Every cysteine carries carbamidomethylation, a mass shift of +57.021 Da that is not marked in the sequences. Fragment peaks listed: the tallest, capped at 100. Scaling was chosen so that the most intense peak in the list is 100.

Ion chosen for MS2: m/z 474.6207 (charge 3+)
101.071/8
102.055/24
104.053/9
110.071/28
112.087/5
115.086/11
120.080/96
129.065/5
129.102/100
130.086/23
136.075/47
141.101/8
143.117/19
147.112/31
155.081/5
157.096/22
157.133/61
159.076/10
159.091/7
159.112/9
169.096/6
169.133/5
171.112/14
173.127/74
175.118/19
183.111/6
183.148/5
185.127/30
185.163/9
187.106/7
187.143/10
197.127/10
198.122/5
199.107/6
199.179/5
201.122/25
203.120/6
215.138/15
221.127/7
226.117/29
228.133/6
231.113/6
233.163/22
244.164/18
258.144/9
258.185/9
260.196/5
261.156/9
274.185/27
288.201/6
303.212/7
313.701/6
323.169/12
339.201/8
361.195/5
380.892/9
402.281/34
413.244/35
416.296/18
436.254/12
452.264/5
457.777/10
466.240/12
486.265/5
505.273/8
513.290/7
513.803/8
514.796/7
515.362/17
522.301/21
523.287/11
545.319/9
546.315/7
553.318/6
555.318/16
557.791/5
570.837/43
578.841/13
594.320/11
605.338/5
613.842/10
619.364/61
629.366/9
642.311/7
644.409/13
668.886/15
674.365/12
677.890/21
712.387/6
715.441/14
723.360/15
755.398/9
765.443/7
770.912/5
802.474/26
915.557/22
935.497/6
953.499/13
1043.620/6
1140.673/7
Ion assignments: Q immonium = 101.071, E immonium = 102.055, R-NH3 immonium = 112.087, y1-H2O = 129.102, y1-NH3 = 130.086, y1 = 147.112, a2 = 157.133, b2 = 185.127, y4++ = 258.185, y2 = 303.212, y5-H2O++ = 313.701, internal PPQ = 323.169, internal PQI = 339.201, y10+++ = 380.892, y11+++ = 413.244, y3 = 416.296, internal PPQI = 436.254, y9-NH3++ = 513.803, y4 = 515.362, internal PPQIS = 523.287, y10++ = 570.837, internal PPQISA = 594.320, y11++ = 619.364, b12-H2O++ = 629.366, y5 = 644.409, y6 = 715.441, y7 = 802.474, y8 = 915.557, y9 = 1043.620, y10 = 1140.673
Suggested sequence: LAPPQISAEVLRK
Probability: 99%
Modified residues: none | Chemical formula: C64H112N18O18 | Share of listed intensity explained: 40% | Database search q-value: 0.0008 | Measured neutral mass: 1420.840 Da

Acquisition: The digestion used trypsin. Fragment spectra were generated by HCD and measured on Q Exactive Plus.